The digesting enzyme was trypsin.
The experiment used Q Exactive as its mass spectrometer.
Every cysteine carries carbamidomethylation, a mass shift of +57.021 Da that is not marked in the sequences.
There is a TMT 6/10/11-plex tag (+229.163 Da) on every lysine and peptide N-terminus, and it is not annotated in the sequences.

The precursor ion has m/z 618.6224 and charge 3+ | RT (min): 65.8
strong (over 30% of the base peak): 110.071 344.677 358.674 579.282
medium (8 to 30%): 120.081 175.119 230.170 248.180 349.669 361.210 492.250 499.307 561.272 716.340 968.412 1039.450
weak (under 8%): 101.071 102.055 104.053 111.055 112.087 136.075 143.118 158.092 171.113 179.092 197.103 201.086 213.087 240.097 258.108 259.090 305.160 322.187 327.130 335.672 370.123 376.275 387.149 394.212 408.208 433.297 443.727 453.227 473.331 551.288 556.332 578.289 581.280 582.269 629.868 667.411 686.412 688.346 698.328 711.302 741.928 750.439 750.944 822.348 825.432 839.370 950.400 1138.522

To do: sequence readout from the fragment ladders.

Since the precursor at m/z 618.6224 has charge 3+, its neutral mass is 1852.845 Da.

Reading from the C-terminal end, the y series starts at water plus a proton (19.018):
y1 175.119: +156.101 = R
y2 322.187: +147.068 = F
y3 453.227: +131.040 = M
y4 582.269: +129.042 = E
y6 839.370: +257.101 = a gap (could be A + W, or C(+57.02) + P, or E + Q, in either order)
y7 968.412: +129.042 = E
y8 1039.450: +71.038 = A
y9 1138.522: +99.072 = V
Remaining mass between the last y ion and MH+: 715.33 = an unresolved gap

The b-ion series, read from the N-terminus, with a start of 1.007 (one proton):
b1 361.210: +360.203 = M with the terminal +229.16
b2 492.250: +131.040 = M
b3 579.282: +87.032 = S
b4 716.340: +137.058 = H

Putting the steps together: MMSHVAE<257.101>EMFR. This is not a full sequence.

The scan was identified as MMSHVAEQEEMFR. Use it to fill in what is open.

Gap 257.101 -> QE (257.101)
The whole peptide comes to 1852.847 Da, against 1852.845 measured.

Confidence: 99%
Ions assigned: 101.071 = imm. Q | 102.055 = imm. E | 104.053 = imm. M | 110.071 = imm. H | 112.087 = imm. R-NH3 | 120.081 = imm. F | 143.118 = int(VA-CO) | 158.092 = y1-NH3 | 171.113 = int(VA) | 175.119 = y1 | 201.086 = int(AE) | 230.170 = tag ion | 240.097 = int(EQ-H2O) | 258.108 = int(EQ) | 259.090 = int(EE) | 305.160 = y2-NH3 | 322.187 = y2 | 349.669 = b4-H2O^2 | 358.674 = b4^2 | 361.210 = b1 | 387.149 = int(EQE) | 408.208 = b5^2 | 443.727 = b6^2 | 453.227 = y3 | 492.250 = b2 | 551.288 = a3 | 561.272 = b3-H2O | 579.282 = b3 | 582.269 = y4 | 688.346 = a4 | 698.328 = b4-H2O | 716.340 = b4 | 822.348 = y6-NH3 | 839.370 = y6 | 950.400 = y7-H2O | 968.412 = y7 | 1039.450 = y8 | 1138.522 = y9